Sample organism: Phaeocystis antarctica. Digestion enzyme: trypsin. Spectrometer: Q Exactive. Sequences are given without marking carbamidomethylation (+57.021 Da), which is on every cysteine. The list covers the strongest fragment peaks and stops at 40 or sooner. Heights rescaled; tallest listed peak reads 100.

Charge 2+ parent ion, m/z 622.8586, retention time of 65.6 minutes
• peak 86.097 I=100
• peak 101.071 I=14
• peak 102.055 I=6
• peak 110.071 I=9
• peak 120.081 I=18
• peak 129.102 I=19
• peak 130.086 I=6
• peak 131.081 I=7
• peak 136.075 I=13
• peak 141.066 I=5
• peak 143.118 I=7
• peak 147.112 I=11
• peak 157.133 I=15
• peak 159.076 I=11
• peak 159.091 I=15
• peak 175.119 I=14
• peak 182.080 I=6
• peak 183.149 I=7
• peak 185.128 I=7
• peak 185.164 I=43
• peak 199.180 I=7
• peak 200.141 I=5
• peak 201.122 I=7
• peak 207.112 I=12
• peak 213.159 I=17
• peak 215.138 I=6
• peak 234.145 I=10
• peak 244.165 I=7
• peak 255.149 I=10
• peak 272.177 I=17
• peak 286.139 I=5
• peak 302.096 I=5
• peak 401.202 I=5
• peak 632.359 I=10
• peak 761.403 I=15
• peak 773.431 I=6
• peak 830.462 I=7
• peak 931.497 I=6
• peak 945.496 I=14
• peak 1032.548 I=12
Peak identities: {"147.11": "y1", "234.15": "y2", "632.36": "y6", "761.40": "y7", "1032.55": "y10", "213.16": "b2", "129.10": "y1-H2O", "130.09": "y1-NH3", "185.16": "a2", "131.08": "TG-CO internal", "141.07": "TG-H2O internal", "159.08": "TG internal", "201.12": "IS internal", "215.14": "LT internal", "286.14": "GDL internal", "302.10": "EGD internal", "401.20": "TGIE internal", "86.10": "imm(L/I)", "102.06": "imm(E)"}
Peptide call: VLTGIEGDLISK
Posterior probability: 0.99
Formula: C55H97N13O19
Matched intensity: 58%
Backbone bonds with an ion: 5 of 11
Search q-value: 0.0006
Protein: Uncharacterized protein (PANT1444_LOCUS10839, A0A7S0EMT2)
Peptide ends: one end was not made by the enzyme